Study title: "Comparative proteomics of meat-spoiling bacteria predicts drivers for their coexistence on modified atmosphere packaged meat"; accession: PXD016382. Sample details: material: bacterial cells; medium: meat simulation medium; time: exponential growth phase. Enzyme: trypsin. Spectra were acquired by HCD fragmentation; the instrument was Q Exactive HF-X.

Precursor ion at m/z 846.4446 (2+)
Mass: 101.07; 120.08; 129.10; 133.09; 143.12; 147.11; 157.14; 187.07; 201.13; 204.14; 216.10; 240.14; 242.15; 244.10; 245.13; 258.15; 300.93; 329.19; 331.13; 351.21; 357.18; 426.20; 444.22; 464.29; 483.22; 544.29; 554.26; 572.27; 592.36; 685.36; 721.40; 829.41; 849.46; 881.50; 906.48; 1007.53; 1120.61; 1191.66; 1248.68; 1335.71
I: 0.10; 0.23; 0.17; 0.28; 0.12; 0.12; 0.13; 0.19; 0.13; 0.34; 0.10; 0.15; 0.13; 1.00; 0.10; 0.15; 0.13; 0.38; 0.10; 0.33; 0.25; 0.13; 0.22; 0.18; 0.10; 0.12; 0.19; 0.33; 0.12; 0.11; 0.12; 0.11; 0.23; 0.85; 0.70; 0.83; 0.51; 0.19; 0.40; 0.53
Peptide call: DAGLSGALTGGAEQLFGK, 99%
Mods: none
Elemental formula: C73H118N20O26
Precursor error: +13.0 ppm
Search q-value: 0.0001
Observed mass: 1690.875 Da
Explained peaks:
mz,ion
101.07,imm Q
120.08,imm F
129.10,y1-H2O
147.11,y1
187.07,b2
201.13,int(LS)
204.14,y2
216.10,a3
240.14,int(GLS-H2O)
242.15,int(QL)
244.10,b3
258.15,int(GLS)
329.19,a4
351.21,y3
357.18,b4
426.20,b5-H2O
444.22,b5
464.29,y4
483.22,b6-H2O
554.26,b7-H2O
572.27,b7
592.36,y5
685.36,b8
721.40,y6
849.46,y8
906.48,y9
1007.53,y10
1120.61,y11
1191.66,y12
1248.68,y13
1335.71,y14